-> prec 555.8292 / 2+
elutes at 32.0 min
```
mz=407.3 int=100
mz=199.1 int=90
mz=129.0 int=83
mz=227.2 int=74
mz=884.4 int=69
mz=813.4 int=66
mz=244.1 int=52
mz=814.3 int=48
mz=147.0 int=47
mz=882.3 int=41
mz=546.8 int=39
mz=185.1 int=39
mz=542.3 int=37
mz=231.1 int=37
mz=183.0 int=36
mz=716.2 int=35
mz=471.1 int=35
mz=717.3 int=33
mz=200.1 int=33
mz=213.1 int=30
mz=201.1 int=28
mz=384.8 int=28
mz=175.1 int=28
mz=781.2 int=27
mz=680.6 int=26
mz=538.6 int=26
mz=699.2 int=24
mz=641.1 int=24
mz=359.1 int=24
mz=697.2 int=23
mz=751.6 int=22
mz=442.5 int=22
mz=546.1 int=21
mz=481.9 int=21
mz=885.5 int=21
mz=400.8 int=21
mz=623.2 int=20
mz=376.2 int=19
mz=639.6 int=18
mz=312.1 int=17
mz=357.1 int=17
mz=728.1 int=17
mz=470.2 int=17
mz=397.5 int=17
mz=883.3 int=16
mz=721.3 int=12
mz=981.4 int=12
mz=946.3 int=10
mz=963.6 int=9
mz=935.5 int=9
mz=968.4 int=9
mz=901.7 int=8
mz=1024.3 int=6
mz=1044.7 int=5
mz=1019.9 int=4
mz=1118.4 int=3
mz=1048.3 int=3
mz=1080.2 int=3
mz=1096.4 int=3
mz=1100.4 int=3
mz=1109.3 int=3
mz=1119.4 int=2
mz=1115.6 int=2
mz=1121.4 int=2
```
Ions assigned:
y1 +K	147.0
y2 +P	244.1
y4 +QV	471.1
y5 +A	542.3
y7 +SS	716.2
y7^2	359.1
y8 +P	813.4
y8^2	407.3
y9 +A	884.4
b2 +LI	227.2
y1-H2O	129.0
y7-NH3	699.2
a2	199.1
p-H2O^2	546.8
y9 M+1	885.5
ID: LIAPSSAQVPK
Conf.: 99%
Modifications: none
Molecular formula: C50H87N13O15
Error: -0.6 ppm
Matched intensity: 48%
Measured neutral mass: 1109.644 Da
Residues the ladder does not order: Q8-V9

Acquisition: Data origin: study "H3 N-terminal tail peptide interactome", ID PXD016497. organism=Xenopus laevis. Sample conditions: material: egg extract; extract: biotinylated H3.3 N-terminal tail peptide pull-down, streptavidin beads. Proteolysis: trypsin. The mass spectrometer used was Orbitrap Fusion, with HCD as the fragmentation method. Fragments were measured at unit resolution, so match them within 0.5 m/z.